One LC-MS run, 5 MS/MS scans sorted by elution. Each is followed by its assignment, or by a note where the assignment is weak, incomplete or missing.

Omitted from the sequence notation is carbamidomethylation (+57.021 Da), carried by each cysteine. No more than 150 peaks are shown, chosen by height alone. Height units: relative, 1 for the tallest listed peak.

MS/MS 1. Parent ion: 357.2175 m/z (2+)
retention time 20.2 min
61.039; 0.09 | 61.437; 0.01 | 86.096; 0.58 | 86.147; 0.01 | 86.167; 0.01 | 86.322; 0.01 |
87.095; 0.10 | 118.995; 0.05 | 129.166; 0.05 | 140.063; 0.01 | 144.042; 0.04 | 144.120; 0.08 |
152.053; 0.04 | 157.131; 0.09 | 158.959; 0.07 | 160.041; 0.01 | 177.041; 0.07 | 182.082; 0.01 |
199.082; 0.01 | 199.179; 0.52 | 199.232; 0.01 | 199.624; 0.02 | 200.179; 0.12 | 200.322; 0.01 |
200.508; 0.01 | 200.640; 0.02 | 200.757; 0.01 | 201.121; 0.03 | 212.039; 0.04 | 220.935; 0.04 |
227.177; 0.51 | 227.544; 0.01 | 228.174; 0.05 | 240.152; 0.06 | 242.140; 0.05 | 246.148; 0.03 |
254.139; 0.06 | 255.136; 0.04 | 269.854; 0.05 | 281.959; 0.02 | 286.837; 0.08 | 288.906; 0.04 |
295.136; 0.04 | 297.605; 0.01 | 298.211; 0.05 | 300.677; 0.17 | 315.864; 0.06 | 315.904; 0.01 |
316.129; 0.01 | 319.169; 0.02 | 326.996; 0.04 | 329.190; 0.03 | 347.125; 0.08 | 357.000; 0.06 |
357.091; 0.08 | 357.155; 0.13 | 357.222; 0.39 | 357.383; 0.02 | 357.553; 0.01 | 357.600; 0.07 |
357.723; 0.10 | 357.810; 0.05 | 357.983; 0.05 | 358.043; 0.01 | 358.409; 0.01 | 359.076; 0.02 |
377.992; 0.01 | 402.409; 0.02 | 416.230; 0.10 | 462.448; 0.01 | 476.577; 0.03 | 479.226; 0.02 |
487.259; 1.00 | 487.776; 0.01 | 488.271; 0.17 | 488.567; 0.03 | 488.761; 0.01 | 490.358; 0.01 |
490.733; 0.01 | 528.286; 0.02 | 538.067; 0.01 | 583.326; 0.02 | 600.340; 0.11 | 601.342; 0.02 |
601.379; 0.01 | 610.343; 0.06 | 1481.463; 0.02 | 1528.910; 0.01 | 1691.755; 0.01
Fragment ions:
  329.190 y(3)
  416.230 y(4)
  487.259 y(5)
  600.340 y(6)
  300.677 y(6)^2+
  227.177 b(2)
  298.211 b(3)
  583.326 y(6)-17
  199.179 a(2)
  86.096 imm. L/I
  601.342 y(6) isotope
Proposed sequence: LLASGPR
Confidence: very likely
Not ruled out: none close
Calculated monoisotopic mass: 712.4232 Da; Order taken from the database: G5-R7

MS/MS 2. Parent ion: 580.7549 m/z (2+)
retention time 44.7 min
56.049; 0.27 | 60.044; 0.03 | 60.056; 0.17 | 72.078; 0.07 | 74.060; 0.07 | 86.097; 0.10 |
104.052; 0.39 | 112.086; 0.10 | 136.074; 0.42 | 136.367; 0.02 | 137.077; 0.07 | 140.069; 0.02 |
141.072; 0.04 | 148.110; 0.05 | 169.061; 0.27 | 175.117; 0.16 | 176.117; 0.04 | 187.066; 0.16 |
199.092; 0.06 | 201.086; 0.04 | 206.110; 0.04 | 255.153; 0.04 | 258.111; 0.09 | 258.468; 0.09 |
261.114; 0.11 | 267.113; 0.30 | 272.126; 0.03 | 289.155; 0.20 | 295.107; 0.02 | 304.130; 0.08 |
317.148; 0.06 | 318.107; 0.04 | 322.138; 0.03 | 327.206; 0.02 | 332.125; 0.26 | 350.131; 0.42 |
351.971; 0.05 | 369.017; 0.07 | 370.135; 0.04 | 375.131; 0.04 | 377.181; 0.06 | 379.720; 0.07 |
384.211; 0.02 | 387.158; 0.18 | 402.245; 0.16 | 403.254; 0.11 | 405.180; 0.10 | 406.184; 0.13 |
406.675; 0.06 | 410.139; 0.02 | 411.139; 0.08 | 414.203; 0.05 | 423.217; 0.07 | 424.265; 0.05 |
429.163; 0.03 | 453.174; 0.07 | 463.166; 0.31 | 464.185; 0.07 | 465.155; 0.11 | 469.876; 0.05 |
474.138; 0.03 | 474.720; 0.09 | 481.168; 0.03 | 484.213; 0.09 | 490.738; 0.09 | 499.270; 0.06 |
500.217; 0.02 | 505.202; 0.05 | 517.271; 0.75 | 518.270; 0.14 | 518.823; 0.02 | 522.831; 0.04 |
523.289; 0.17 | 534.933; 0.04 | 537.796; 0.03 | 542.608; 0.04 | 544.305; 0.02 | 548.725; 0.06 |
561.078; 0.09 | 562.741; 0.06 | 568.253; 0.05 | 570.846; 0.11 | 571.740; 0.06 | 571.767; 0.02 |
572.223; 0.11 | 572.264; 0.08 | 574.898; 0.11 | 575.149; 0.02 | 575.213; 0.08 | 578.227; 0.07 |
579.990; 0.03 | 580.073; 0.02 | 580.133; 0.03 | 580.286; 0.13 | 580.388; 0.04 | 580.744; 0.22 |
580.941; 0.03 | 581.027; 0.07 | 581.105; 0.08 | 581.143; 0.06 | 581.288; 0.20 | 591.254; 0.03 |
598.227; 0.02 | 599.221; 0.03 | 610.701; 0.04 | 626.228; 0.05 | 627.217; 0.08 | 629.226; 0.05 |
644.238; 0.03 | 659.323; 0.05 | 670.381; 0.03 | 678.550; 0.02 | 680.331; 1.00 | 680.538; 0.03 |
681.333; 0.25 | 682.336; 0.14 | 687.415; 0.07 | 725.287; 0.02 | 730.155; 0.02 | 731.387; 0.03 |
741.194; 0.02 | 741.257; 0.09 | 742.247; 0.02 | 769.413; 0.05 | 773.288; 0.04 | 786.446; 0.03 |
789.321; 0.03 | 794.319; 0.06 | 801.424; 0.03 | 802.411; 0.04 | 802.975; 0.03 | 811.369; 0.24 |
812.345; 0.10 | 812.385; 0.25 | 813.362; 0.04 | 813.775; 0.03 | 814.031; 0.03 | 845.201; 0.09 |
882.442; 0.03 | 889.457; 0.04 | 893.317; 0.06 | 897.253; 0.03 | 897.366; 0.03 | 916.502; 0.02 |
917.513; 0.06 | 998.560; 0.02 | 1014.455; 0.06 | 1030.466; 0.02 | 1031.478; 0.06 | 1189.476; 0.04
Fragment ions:
  175.117 y(1)
  289.155 y(2)
  402.245 y(3)
  517.271 y(4)
  680.331 y(5)
  811.369 y(6)
  406.184 y(6)^2+
  350.131 b(3)
  481.168 b(4)
  644.238 b(5)
  499.270 y(4)-18
  169.061 b(2)-18
  332.125 b(3)-18
  463.166 b(4)-18
  626.228 b(5)-18
  741.257 b(6)-18
  322.138 a(3)
  453.174 a(4)
  571.740 prec-18^2+
  267.113 int(YM-28)
  295.107 int(YM)
  86.097 imm. L/I
  104.052 imm. M
  112.086 imm. R-17
  136.074 imm. Y
  137.077 imm. Y isotope
  518.270 y(4) isotope
  681.333 y(5) isotope
  682.336 y(5) 2nd isotope
Proposed sequence: EGYMYDLNR
Confidence: near certain
Not ruled out: none close
Calculated monoisotopic mass: 1159.4968 Da; Order taken from the database: E1-Y3

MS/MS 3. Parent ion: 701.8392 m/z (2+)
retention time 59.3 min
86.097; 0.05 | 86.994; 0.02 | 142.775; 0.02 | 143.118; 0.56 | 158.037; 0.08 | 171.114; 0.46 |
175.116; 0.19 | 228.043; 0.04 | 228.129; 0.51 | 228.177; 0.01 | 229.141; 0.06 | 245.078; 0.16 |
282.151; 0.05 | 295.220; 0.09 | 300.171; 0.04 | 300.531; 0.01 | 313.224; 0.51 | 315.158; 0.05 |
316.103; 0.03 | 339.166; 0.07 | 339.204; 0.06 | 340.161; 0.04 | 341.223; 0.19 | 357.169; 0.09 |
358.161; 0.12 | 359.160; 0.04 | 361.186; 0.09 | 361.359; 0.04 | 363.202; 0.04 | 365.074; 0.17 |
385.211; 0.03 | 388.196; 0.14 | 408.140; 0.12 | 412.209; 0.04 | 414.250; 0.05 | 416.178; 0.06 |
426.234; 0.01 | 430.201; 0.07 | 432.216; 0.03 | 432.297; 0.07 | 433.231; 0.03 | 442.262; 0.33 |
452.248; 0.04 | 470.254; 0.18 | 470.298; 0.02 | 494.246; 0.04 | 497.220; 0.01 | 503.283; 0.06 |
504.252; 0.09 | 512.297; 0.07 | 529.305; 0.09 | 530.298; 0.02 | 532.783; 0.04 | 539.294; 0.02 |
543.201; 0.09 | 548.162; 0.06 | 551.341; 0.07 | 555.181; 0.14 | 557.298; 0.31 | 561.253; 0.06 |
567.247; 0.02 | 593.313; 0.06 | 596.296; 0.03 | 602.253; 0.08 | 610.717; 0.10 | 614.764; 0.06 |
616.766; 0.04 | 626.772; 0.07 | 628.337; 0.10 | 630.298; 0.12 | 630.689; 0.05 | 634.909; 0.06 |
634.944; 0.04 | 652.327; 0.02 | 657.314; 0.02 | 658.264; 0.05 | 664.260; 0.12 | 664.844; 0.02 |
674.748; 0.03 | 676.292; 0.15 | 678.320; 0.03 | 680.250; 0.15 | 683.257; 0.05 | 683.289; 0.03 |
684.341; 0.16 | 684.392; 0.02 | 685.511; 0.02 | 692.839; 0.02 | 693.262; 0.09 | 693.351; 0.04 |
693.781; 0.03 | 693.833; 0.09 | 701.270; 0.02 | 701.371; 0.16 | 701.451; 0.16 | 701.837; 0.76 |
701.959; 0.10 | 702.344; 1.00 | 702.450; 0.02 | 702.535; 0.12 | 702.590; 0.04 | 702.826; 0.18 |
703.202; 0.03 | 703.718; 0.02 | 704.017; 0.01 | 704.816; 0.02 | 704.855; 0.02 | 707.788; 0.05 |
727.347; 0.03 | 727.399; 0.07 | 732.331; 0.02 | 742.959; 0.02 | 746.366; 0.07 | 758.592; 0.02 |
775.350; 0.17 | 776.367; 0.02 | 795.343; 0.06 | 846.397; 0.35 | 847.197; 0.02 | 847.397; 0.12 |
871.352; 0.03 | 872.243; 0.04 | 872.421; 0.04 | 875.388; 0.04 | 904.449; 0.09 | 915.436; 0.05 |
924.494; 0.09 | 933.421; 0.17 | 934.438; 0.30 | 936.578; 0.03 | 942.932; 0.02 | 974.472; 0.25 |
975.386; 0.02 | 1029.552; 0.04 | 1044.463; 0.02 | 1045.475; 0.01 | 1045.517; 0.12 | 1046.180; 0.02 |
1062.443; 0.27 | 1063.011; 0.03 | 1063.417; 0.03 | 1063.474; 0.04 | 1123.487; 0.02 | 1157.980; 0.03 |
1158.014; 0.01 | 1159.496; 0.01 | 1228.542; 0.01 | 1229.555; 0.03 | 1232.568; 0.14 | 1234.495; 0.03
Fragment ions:
  175.116 y(1)
  361.186 y(3)
  432.216 y(4)
  561.253 y(5)
  676.292 y(6)
  775.350 y(7)
  846.397 y(8)
  933.421 y(9)
  1232.568 y(12)
  171.114 b(2)
  341.223 b(4)
  470.254 b(5)
  557.298 b(6)
  628.337 b(7)
  727.399 b(8)
  915.436 y(9)-18
  1044.463 y(10)-18
  452.248 b(5)-18
  143.118 a(2)
  313.224 a(4)
  692.839 prec-18^2+
  86.097 imm. L/I
  847.397 y(8) isotope
Proposed sequence: GLGLESAVDEAADR
Confidence: near certain
Not ruled out: none close
Calculated monoisotopic mass: 1401.6736 Da; Order taken from the database: G1-L2, G3-L4, A12-D13

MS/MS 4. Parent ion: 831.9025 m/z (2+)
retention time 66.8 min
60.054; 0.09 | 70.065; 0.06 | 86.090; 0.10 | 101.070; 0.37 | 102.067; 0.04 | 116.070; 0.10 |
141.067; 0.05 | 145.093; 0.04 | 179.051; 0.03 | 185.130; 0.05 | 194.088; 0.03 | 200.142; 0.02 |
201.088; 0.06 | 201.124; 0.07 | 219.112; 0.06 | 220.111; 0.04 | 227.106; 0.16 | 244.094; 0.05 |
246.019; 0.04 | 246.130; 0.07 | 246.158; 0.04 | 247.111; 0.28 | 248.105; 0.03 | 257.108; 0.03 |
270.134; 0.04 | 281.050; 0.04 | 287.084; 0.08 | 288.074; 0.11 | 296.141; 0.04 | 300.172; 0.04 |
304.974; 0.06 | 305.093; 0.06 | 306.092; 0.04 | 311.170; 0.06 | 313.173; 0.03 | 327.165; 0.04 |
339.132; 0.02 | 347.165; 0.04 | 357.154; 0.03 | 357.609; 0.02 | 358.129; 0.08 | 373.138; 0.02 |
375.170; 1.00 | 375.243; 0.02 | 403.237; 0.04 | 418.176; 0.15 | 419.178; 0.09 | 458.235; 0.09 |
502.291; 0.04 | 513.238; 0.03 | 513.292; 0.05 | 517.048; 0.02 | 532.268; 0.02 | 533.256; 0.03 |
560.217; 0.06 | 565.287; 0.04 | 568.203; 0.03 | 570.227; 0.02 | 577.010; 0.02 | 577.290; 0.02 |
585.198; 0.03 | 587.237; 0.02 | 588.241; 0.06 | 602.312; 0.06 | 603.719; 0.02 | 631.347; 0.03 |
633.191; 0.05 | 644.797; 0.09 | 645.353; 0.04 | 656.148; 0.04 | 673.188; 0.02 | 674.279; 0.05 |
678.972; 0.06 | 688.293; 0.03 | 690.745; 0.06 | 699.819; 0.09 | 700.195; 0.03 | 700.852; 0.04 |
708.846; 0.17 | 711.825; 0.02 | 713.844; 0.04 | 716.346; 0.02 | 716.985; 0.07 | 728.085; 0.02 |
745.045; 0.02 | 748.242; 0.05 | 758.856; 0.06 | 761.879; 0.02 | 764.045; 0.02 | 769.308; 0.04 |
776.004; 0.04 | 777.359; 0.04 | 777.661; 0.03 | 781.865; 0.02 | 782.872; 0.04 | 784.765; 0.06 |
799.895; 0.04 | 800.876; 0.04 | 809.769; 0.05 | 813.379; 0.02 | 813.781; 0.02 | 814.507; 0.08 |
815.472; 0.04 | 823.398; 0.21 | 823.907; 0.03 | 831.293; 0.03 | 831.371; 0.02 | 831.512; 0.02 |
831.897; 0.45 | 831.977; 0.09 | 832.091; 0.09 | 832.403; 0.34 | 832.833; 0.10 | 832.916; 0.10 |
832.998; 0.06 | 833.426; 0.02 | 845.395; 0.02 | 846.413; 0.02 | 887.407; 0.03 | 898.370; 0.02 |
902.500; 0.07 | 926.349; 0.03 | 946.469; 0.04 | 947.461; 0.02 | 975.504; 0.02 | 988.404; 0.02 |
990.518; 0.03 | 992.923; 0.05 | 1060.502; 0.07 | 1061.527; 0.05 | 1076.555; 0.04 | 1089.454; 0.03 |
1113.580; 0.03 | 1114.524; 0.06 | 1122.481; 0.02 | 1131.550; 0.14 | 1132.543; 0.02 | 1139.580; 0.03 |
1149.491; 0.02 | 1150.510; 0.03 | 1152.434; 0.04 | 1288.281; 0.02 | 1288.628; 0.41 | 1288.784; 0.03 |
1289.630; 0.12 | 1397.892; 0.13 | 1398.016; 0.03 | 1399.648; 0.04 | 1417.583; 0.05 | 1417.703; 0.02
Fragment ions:
  403.237 y(3)
  502.291 y(4)
  631.347 y(5)
  815.472 y(7)
  902.500 y(8)
  1076.555 y(10)
  1288.628 y(12)
  708.846 y(13)^2+
  247.111 b(2)
  375.170 b(3)
  674.279 b(6)
  1399.648 y(13)-17
  311.170 b(3)-64
  357.154 b(3)-18
  570.227 b(5)-17
  219.112 a(2)
  823.398 prec-17^2+
  70.065 imm. P
  101.070 imm. Q
  823.907 prec-17^2+ isotope
  1289.630 y(12) isotope
Proposed sequence: M[Oxidation]VQPDSSSLAEVLDR
Confidence: near certain
Not ruled out: none close
Calculated monoisotopic mass: 1661.7931 Da; Order taken from the database: M1-V2, P4-D5, L9-A10, L13-R15

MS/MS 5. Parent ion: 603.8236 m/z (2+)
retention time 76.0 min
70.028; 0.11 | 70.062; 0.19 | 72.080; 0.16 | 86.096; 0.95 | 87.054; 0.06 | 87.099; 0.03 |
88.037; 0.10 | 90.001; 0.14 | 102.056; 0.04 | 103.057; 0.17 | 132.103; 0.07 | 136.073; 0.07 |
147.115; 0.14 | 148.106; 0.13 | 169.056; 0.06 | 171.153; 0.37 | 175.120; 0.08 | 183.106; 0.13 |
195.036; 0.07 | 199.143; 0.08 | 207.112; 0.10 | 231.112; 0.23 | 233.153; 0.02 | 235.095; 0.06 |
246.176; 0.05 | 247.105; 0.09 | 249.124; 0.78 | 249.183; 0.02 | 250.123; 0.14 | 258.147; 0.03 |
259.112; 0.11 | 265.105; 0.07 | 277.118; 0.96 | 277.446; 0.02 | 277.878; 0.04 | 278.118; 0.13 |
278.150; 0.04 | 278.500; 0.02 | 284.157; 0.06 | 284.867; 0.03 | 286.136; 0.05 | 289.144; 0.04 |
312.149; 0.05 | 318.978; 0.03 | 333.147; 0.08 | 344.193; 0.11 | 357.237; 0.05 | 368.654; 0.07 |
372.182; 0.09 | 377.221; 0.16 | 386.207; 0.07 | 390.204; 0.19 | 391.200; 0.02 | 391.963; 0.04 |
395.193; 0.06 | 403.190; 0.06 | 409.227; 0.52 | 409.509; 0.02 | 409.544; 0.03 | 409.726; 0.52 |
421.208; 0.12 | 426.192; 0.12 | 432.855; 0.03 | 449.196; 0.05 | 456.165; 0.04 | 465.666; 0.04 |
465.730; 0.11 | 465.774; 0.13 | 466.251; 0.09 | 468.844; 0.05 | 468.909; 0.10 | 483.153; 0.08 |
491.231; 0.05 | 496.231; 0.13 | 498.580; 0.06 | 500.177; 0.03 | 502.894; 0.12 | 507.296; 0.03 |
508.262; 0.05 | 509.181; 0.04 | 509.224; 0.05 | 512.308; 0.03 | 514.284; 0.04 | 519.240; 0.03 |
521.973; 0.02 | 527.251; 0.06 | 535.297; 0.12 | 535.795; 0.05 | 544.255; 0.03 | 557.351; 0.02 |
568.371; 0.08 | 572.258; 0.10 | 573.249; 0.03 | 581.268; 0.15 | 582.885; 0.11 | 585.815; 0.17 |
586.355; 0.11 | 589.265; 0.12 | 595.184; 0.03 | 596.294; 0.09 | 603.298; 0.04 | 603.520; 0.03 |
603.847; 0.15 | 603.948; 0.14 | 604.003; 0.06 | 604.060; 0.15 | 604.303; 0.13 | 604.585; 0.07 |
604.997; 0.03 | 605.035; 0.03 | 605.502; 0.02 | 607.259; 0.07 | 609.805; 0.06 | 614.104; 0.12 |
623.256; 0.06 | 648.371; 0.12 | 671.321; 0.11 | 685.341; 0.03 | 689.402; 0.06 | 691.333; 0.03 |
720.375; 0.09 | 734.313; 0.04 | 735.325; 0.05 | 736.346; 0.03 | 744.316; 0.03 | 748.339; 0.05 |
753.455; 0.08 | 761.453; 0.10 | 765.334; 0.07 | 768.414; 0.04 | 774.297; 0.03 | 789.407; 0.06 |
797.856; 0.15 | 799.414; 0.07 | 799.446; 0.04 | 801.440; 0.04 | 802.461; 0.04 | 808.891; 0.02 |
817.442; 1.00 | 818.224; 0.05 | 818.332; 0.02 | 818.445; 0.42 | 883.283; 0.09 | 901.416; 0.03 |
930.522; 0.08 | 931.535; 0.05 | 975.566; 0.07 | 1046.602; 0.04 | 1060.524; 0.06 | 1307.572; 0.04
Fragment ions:
  147.115 y(1)
  817.442 y(7)
  409.227 y(7)^2+
  930.522 y(8)
  465.774 y(8)^2+
  277.118 b(2)
  390.204 b(3)
  1060.524 b(9)
  753.455 y(7)-64
  799.446 y(7)-18
  259.112 b(2)-18
  102.056 a(1)
  249.124 a(2)
  70.062 imm. P
  72.080 imm. V
  86.096 imm. L/I
  87.099 imm. L/I isotope
  409.726 y(7)^2+ isotope
  818.445 y(7) isotope
Proposed sequence: EFLPDVM[Oxidation]IVK
Confidence: likely
Not ruled out: none close

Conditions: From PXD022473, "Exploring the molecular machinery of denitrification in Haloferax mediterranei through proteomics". The specimen is from Haloferax mediterranei ATCC 33500. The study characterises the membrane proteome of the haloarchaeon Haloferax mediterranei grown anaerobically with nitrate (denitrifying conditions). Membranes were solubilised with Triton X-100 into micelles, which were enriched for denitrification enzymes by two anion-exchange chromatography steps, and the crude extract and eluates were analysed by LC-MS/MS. Sample conditions: strain: R-4 (ATCC 33500); material: membrane fraction (detergent micelles); genotype: wild type; treatment: anaerobic with 50 mM nitrate (denitrifying); time: 6 days anaerobic incubation; medium: 20% salt water with 0.5% yeast extract; extract: Triton X-100 solubilised membrane proteins; method: reversed-phase peptide LC, positive ESI QTOF, Auto MS/MS. Protein cleavage by trypsin. The fragmentation method was CID.